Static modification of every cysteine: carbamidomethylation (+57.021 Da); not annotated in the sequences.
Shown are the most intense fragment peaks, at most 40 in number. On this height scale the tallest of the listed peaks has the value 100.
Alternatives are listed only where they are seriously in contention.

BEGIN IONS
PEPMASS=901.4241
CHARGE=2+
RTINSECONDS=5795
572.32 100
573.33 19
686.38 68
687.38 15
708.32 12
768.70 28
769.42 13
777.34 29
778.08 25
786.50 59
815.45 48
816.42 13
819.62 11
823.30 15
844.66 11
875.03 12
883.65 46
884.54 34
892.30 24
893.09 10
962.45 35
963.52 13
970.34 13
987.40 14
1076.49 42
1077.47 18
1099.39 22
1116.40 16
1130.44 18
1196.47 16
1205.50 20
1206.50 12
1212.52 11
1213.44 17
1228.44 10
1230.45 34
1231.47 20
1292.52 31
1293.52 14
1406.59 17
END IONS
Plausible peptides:
1. FTFNSENFENPSLQK [near certain, 99%]
Molecular formula: C81H116N20O27
Calculated mass: 1800.8319 Da
Mass error: +1.0 ppm
Matched intensity: 70%
Bond coverage: 9 of 14
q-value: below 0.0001
Order taken from the database: F1-T2, P11-K15
Assignments: {"572.32": "y5", "573.33": "y5+i", "686.38": "y6", "687.38": "y6+i", "708.32": "b6-H2O", "777.34": "y13^2", "815.45": "y7", "816.42": "y7+i", "823.30": "b7-NH3", "892.30": "precursor-H2O^2", "962.45": "y8", "963.52": "y8+i", "970.34": "b8-NH3", "987.40": "b8", "1076.49": "y9", "1077.47": "y9+i", "1099.39": "b9-NH3", "1116.40": "b9", "1205.50": "y10", "1206.50": "y10+i", "1212.52": "b10-H2O", "1213.44": "b10-NH3", "1230.45": "b10", "1231.47": "b10+i", "1292.52": "y11", "1293.52": "y11+i", "1406.59": "y12"}

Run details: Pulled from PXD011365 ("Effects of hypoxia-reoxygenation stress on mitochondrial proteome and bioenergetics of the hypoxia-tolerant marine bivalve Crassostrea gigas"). Organism of origin: Magallana gigas. Experimental condition: material: gill mitochondria; extract: phosphoprotein-enriched mitochondrial proteins. Protease used: trypsin. Peptide fragmentation: CID. Fragment masses are of low resolution, good to about 0.5 m/z.